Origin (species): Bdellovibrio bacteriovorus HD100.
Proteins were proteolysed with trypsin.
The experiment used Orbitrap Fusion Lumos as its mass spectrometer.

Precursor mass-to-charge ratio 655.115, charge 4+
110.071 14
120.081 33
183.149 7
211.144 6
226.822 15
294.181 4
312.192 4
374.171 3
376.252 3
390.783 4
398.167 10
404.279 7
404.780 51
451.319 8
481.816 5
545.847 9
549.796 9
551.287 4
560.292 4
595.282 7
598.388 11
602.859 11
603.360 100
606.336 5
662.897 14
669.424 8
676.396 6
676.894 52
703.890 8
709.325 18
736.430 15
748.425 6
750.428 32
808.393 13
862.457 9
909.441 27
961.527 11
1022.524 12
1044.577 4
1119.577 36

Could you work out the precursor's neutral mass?
2616.431 Da. Working: subtract the proton mass 1.00728 from the m/z, then multiply by 4.

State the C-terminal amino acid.
K, lysine.

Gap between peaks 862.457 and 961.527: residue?
The step is 99.070; valine (V) has residue mass 99.068 and matches it.

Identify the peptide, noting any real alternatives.
(tmtpro)-TVNENVHLPFELNHAFK(tmtpro) - 98%

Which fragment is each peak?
{"Imm-H": 110.071, "Imm-F": 120.081, "internal PFE": 374.171, "y1": 451.319, "b7(2+)": 549.796, "y2": 598.388, "b8(2+)": 606.336, "y3": 669.424, "y9(2+)": 703.890, "b5": 862.457, "b6": 961.527}

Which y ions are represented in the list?
y1, y2, y3 and y9.

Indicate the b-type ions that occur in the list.
b5, b6, b7 and b8.